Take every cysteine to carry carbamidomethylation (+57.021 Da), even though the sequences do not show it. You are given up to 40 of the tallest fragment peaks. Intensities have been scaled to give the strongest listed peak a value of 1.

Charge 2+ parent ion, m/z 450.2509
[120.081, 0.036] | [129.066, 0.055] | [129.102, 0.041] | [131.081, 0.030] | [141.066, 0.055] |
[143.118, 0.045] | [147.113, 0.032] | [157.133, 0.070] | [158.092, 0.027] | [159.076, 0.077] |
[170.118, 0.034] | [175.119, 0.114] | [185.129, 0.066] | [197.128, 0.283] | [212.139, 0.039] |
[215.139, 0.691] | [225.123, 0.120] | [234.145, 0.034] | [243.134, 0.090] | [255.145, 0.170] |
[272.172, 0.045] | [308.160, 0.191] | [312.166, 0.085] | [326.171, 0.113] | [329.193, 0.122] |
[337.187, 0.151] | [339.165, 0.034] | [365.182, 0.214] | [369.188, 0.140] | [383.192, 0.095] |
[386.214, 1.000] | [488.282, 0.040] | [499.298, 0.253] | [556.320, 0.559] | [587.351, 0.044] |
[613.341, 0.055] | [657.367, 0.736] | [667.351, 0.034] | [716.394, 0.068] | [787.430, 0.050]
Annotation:
175.119 → y1+ +R
272.172 → y2+ +P
329.193 → y3+ +G
386.214 → y4+ +G
499.298 → y5+ +L
556.320 → y6+ +G
657.367 → y7+ +T
243.134 → b2+ +EL
158.092 → y1-NH3+
255.145 → y2-NH3+
312.166 → y3-NH3+
369.188 → y4-NH3+
225.123 → b2-H2O+
326.171 → b3-H2O+
383.192 → b4-H2O+
215.139 → a2+
131.081 → internal TG-CO
141.066 → internal TG-H2O
159.076 → internal TG
Possible identities: {"ELTGLGGPR": 0.99}
Matched intensity: 74% | Protein match: RNA-binding protein 4.1 isoform X1 (LOC118275408, A0A2H1V535) | Protein positions: 286-294 | Taxon: Spodoptera frugiperda | Precursor neutral mass: 898.487 Da | Residues the ladder does not order: E1-L2

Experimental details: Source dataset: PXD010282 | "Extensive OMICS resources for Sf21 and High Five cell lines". The study covers Spodoptera frugiperda and Trichoplusia ni. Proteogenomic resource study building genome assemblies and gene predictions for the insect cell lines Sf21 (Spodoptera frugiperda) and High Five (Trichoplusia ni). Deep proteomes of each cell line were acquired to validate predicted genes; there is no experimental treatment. Conditions of this sample: strain: Sf21; material: cells; extract: tryptic peptides, high pH reversed-phase prefractionated; method: MaxQuant Andromeda peak list, HCD FTMS. Digested with trypsin. Note that fragments of known charge are reported as if singly charged.